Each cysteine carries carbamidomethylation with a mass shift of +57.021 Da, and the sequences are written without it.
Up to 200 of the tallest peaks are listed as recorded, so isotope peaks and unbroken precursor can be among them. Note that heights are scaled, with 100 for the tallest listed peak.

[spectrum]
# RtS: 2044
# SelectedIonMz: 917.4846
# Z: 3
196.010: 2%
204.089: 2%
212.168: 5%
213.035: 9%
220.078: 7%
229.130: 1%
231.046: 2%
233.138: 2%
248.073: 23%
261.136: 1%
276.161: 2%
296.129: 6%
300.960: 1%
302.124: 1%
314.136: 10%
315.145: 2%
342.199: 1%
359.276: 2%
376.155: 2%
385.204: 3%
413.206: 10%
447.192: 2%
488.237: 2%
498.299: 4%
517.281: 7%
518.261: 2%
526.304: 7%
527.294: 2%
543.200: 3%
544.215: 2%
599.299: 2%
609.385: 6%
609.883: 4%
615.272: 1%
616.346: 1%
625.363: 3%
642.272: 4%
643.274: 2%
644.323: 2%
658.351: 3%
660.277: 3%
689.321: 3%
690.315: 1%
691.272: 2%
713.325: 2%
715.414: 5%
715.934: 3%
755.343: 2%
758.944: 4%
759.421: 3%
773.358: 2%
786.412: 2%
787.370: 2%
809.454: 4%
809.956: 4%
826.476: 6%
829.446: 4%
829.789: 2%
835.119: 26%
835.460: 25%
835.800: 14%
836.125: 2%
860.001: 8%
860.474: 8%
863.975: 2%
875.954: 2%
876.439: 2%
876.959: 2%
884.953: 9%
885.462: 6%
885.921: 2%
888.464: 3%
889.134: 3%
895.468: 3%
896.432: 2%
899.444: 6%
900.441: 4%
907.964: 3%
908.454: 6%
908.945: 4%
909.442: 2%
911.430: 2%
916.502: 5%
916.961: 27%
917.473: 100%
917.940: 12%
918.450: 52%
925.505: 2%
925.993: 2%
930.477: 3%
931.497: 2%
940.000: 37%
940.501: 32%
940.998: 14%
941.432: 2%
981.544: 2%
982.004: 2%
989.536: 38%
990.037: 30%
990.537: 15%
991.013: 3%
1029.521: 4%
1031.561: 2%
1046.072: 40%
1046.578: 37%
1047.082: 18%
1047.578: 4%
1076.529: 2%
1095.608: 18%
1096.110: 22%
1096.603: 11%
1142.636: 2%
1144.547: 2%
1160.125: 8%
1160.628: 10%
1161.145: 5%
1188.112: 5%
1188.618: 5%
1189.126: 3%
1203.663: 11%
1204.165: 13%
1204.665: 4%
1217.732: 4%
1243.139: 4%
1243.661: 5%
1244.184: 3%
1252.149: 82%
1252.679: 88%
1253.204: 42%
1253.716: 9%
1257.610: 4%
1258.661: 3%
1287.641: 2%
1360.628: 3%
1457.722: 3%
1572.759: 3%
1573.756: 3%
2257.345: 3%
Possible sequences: {"SCPSEVLVCTTSPDRPGPPTRPLVK": "90%"}
Mods: only the fixed ones | Precursor error: +15.6 ppm | Explained intensity: 59% | Cleavages seen: 13 of 24 | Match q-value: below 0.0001 | Taxon: Homo sapiens | Order taken from the database: P13-D14, R15-K25
Fragment annotation: 1217.732 y11; 609.385 y11(2+); 715.414 y13(2+) +PD; 758.944 y14(2+) +S; 809.454 y15(2+) +T; 860.001 y16(2+) +T; 940.000 y17(2+) +C; 989.536 y18(2+) +V; 1046.072 y19(2+) +L; 1095.608 y20(2+) +V; 1160.125 y21(2+) +E; 1203.663 y22(2+) +S; 1252.149 y23(2+) +P; 835.119 y23(3+); 888.464 y24(3+) +C; 248.073 b2 +SC; 660.277 b6; 773.358 b7 +L; 931.497 y17-17(2+); 1243.661 y23-17(2+); 755.343 b7-18; 220.078 a2; 917.473 prec(3+); 314.136 PSE internal; 413.206 PSEV internal; 625.363 PSEVLV internal; 609.883 y11(2+) isotope; 809.956 y15(2+) isotope; 835.460 y23(3+) isotope; 835.800 y23(3+) 2nd isotope; 940.501 y17(2+) isotope; 940.998 y17(2+) 2nd isotope; 990.037 y18(2+) isotope; 990.537 y18(2+) 2nd isotope; 1046.578 y19(2+) isotope; 1047.082 y19(2+) 2nd isotope; 1047.578 y19(2+) 3rd isotope; 1096.110 y20(2+) isotope; 1096.603 y20(2+) 2nd isotope; 1160.628 y21(2+) isotope; 1204.165 y22(2+) isotope; 1204.665 y22(2+) 2nd isotope

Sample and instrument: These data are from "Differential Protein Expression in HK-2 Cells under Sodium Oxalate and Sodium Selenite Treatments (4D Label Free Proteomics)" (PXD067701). Sample source (organism): Homo sapiens. Recorded for this sample: strain: HK-2; material: cells; treatment: sodium oxalate. The proteins had been digested by trypsin. Setup: Q Exactive, HCD.